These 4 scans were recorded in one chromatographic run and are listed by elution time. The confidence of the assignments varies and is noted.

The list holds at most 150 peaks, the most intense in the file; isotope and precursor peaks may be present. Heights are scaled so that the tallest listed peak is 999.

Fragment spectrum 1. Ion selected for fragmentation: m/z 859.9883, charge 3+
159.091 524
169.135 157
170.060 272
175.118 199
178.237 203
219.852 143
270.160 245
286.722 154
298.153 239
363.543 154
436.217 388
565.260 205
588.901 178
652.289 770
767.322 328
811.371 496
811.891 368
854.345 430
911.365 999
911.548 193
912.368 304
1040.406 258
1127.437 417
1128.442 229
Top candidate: WKAEGHS[+79.9663]DEESDSEGSDSESSSR 0.55 or WKAEGHSDEES[+79.9663]DSEGSDSESSSR 0.30 or WKAEGHSDEESDS[+79.9663]EGSDSESSSR 0.05
Too few site-determining ions to place the modification firmly.
Species: Mus musculus
Explained peaks under the best match: 159.09 = Imm-W, 175.12 = y1, 298.15 = b2-17, 436.22 = y4, 565.26 = y5, 652.29 = y6, 767.32 = y7, 854.35 = y8, 911.37 = y9, 912.37 = y9 M+1, 1040.41 = y10, 1127.44 = y11, 1128.44 = y11 M+1

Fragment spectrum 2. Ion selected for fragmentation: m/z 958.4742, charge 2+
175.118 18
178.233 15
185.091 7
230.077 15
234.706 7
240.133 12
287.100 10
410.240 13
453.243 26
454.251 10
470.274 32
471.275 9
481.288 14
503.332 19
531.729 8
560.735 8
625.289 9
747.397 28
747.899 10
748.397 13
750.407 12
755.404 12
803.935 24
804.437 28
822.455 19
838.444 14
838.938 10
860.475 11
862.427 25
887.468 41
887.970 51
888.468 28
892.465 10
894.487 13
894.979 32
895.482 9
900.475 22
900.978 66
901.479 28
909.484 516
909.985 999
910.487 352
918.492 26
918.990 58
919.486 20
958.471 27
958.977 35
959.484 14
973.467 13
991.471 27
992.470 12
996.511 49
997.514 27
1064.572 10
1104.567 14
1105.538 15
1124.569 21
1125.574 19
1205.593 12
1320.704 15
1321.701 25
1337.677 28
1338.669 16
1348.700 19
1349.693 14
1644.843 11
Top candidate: AAS[+79.9663]LRGGVGAPGSPSTPPTR 0.90
Cleavages seen: 8 of 19 | Species: Mus musculus
Explained peaks: 175.12 = y1, 453.24 = y4-17, 454.25 = y4-17 M+1, 470.27 = y4, 471.28 = y4 M+1, 481.29 = b5-98, 747.40 = y16(2+), 747.90 = y16(2+) M+1, 748.40 = y16(2+) M+2, 755.40 = y7, 803.94 = y17(2+), 804.44 = y17(2+) M+1, 822.46 = b10-98, 838.44 = y18-98(2+), 909.48 = parent-98(2+), 909.99 = parent-98(2+) M+1, 910.49 = parent-98(2+) M+2, 958.47 = parent(2+), 958.98 = parent(2+) M+1, 959.48 = parent(2+) M+2, 996.51 = y10, 997.51 = y10 M+1, 1124.57 = y12, 1125.57 = y12 M+1, 1337.68 = y15, 1338.67 = y15 M+1, 1348.70 = b16-98, 1349.69 = b16-98 M+1

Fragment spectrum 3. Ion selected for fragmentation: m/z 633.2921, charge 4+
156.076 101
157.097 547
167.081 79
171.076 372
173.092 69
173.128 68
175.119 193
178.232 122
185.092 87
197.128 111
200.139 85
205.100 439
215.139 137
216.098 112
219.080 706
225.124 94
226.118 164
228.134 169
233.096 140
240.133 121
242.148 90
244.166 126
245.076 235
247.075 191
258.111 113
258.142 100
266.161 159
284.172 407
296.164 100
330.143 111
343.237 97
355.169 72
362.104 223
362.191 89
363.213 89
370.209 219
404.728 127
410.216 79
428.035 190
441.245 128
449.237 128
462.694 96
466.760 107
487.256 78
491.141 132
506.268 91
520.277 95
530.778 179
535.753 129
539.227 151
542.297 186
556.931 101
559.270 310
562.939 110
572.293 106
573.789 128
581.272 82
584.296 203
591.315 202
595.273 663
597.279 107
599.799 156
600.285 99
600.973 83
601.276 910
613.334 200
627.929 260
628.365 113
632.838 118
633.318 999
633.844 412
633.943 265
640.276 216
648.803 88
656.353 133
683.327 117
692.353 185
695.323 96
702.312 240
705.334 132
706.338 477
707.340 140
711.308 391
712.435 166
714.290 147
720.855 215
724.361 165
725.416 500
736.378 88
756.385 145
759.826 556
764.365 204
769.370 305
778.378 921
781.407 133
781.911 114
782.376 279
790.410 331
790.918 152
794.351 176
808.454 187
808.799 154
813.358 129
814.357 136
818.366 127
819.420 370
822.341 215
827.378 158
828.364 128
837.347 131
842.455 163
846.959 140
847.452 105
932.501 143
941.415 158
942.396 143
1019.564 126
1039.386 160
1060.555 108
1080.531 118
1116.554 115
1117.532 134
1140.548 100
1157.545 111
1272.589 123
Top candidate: TMTNNLEKNS[+79.9663]QEQLLDAAHHR 0.65 or TMT[+79.9663]NNLEKNSQEQLLDAAHHR 0.20
Too few site-determining ions to place the modification firmly.
Species: Mus musculus
Explained peaks under the best match: 175.12 = y1, 205.10 = a2, 225.12 = y3(2+), 233.10 = b2, 296.16 = y5(2+), 410.22 = y7(2+), 449.24 = y3, 466.76 = y8(2+), 520.28 = y4, 530.78 = y9(2+), 591.32 = y5, 706.34 = y6, 707.34 = y6 M+1, 819.42 = y7, 932.50 = y8, 1060.56 = y9, 1140.55 = y19-18(2+)

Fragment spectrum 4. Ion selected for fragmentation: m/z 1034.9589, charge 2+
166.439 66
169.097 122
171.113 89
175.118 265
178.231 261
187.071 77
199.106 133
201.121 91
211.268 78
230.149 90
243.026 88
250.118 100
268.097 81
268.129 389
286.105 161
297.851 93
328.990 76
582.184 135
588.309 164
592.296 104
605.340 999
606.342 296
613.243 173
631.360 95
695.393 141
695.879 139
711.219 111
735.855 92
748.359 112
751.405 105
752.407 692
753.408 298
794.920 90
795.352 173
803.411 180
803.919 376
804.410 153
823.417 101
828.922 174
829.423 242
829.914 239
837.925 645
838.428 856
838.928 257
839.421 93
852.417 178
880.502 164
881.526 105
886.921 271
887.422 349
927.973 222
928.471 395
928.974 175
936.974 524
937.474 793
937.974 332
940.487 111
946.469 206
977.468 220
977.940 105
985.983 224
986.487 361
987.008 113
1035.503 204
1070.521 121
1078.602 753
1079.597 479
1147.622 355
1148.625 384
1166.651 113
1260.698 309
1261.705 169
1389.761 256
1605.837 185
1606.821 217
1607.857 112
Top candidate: TPS[+79.9663]SEEIS[+79.9663]PTKFPGLYR 0.98
Cleavages seen: 8 of 16 | Species: Mus musculus
Explained peaks: 171.11 = a2, 175.12 = y1, 199.11 = b2, 230.15 = internal TK, 268.13 = b3-98, 582.18 = b5, 588.31 = y5-17, 605.34 = y5, 606.34 = y5 M+1, 613.24 = b6-98, 711.22 = b6, 735.86 = y12-17(2+), 752.41 = y6, 753.41 = y6 M+1, 803.41 = y14-98(2+), 880.50 = y7, 886.92 = y15-98(2+), 887.42 = y15-98(2+) M+1, 1078.60 = y9, 1079.60 = y9 M+1, 1147.62 = y10-98, 1148.63 = y10-98 M+1, 1260.70 = y11-98, 1261.71 = y11-98 M+1, 1389.76 = y12-98, 1605.84 = y14-98

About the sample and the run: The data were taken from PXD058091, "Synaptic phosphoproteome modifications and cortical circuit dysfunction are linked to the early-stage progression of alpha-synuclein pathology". The specimen is from Mus musculus. Conditions of this sample: strain: C57; material: sensorimotor cortex homogenate; treatment: alpha-synuclein preformed fibrils; time: 3 months post-injection; extract: phosphopeptide enrichment (PolyMAC). The protease here was trypsin. The instrument was Orbitrap Fusion Lumos, and the fragmentation method was HCD.